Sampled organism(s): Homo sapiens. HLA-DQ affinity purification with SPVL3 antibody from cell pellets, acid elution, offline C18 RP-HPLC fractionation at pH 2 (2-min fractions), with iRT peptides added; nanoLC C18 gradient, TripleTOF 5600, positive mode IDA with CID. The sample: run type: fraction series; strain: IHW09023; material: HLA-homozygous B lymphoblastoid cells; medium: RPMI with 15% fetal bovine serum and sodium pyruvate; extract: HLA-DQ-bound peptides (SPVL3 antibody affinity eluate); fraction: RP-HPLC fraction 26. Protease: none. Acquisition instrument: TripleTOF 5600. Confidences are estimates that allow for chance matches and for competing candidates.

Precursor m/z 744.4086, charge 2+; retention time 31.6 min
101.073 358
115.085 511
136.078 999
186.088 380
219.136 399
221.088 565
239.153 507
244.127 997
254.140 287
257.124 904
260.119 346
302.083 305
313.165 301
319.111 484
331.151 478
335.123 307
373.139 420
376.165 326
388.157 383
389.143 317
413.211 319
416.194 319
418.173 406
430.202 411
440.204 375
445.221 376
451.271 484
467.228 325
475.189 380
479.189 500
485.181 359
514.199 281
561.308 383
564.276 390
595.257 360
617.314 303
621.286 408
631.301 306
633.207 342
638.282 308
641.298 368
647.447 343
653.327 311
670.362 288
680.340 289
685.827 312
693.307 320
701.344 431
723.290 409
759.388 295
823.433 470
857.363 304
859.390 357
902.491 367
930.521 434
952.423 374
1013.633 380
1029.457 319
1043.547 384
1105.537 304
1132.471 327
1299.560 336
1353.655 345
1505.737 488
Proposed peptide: KDWKTKGSPRTSP
Confidence: 90%
Mods: none
Formula: C65H106N20O20
Precursor error: +9.0 ppm
Explained intensity: 10%
Backbone bonds with an ion: 5 of 12
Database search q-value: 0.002
From protein: Enhancer of mRNA-decapping protein 4 (EDC4, Q6P2E9)
Protein positions: 907-919
Measured neutral mass: 1486.803 Da
Order not fixed by the main ion series: T5-K6, G7-P13
Fragment assignments:
  244.13 b2+
  930.52 y9+
  701.34 y7+
  430.20 b3+
  680.34 y12++